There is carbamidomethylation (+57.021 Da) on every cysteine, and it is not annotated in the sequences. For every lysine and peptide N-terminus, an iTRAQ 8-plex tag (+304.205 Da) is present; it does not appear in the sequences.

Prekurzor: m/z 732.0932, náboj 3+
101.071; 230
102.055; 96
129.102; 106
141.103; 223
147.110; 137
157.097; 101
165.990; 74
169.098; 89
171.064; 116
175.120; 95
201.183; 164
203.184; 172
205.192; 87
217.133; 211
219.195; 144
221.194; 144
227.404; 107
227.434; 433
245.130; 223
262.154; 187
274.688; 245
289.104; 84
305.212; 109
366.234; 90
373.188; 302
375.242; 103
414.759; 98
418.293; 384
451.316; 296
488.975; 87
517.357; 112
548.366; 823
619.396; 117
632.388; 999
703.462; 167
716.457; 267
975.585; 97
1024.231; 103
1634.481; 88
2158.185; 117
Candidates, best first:
  LVDVPFQVEFPAPK (prob. 99%)
Mods: only the fixed ones
Monoisotopic mass: 2193.2659 Da
Precursor mass error: -3.7 ppm
Explained intensity: 55%
Bond coverage: 7 of 13
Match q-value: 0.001
Neutral mass: 2193.258 Da
Labelled peaks:
101.071; 230 imm(Q)
102.055; 96 imm(E)
129.102; 106 ?
141.103; 223 int. PA-CO
147.110; 137 ?
157.097; 101 ?
165.990; 74 ?
169.098; 89 int. PA
171.064; 116 ?
175.120; 95 ?
201.183; 164 ?
203.184; 172 ?
205.192; 87 ?
217.133; 211 ?
219.195; 144 ?
221.194; 144 ?
227.404; 107 ?
227.434; 433 ?
245.130; 223 ?
262.154; 187 ?
274.688; 245 y2++
289.104; 84 ?
305.212; 109 tag ion
366.234; 90 ?
373.188; 302 int. PFQ
375.242; 103 ?
414.759; 98 ?
418.293; 384 b1
451.316; 296 y1
488.975; 87 ?
517.357; 112 b2
548.366; 823 y2
619.396; 117 ?
632.388; 999 b3
703.462; 167 ?
716.457; 267 y4
975.585; 97 b6
1024.231; 103 ?
1634.481; 88 ?
2158.185; 117 ?

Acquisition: The sample was sourced from Capra hircus. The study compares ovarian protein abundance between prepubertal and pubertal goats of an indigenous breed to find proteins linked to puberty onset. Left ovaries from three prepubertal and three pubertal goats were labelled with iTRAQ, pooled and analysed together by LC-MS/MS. Experimental condition: strain: Anhui white goat; material: ovary; itraq mix: prepubertal and pubertal ovaries. Digestion enzyme: trypsin. The measurements were made on Q Exactive HF.